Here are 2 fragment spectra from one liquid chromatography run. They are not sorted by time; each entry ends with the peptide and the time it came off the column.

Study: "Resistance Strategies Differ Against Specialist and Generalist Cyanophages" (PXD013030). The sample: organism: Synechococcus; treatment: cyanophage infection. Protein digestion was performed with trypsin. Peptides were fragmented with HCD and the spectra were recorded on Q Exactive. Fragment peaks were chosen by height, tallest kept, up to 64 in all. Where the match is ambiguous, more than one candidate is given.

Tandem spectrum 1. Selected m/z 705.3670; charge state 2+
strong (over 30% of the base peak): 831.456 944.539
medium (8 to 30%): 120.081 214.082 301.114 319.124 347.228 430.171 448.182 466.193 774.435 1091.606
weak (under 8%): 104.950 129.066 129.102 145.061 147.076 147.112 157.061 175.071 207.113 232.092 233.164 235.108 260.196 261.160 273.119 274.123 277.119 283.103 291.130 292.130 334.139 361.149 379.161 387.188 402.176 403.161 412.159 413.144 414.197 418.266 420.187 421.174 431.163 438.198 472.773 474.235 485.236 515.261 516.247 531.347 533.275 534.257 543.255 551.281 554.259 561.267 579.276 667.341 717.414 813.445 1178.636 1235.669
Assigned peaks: 120.081: F immonium | 129.102: y1-H2O | 145.061: internal-SG | 147.076: a2 | 147.112: y1 | 157.061: b2-H2O | 175.071: b2 | 207.113: internal-SF-CO | 214.082: b3-H2O | 232.092: b3 | 233.164: internal-FI-CO | 235.108: internal-SF | 260.196: y2 | 261.160: internal-FI | 291.130: a4 | 292.130: internal-GSF | 301.114: b4-H2O | 319.124: b4 | 347.228: y3 | 379.161: internal-SGSF | 418.266: y4 | 438.198: a5 | 448.182: b5-H2O | 466.193: b5 | 472.773: y10(2+) | 531.347: y5 | 551.281: a6 | 561.267: b6-H2O | 579.276: b6 | 717.414: y7 | 774.435: y8 | 813.445: y9-H2O | 831.456: y9 | 944.539: y10 | 1091.606: y11 | 1178.636: y12 | 1235.669: y13
What it could be:
#1 SSGSFIGGGELASLK (confidence 0.99)
RT (min): 150.4

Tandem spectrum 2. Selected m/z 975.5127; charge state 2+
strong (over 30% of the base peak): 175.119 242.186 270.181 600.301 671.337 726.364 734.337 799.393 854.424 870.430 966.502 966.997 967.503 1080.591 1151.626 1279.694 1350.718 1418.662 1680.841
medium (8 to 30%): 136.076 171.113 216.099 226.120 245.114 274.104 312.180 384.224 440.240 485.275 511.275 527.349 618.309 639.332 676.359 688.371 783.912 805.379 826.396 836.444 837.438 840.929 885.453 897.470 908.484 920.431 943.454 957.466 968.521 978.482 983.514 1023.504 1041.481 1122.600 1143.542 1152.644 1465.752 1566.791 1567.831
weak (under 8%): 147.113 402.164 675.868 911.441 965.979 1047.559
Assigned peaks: 175.119: y1 | 216.099: internal-NT | 242.186: a2 | 270.181: b2 | 312.180: y2 | 384.224: b3 | 402.164: internal-NTDA | 440.240: y3 | 485.275: b4 | 511.275: y4 | 600.301: b5 | 639.332: y5 | 671.337: b6 | 675.868: y12(2+) | 726.364: y6 | 783.912: y14(2+) | 799.393: b7 | 840.929: y15(2+) | 854.424: y7 | 870.430: b8 | 897.470: y16(2+) | 966.502: prec-H2O(2+) | 966.997: prec-NH3(2+) | 967.503: y8 | 983.514: b9 | 1080.591: y9 | 1151.626: y10 | 1279.694: y11 | 1350.718: y12 | 1465.752: y13 | 1566.791: y14 | 1680.841: y15
What it could be:
#1 (+57.02)-VLNTDAQALIQSQAQHR (confidence 0.90)
RT (min): 130.9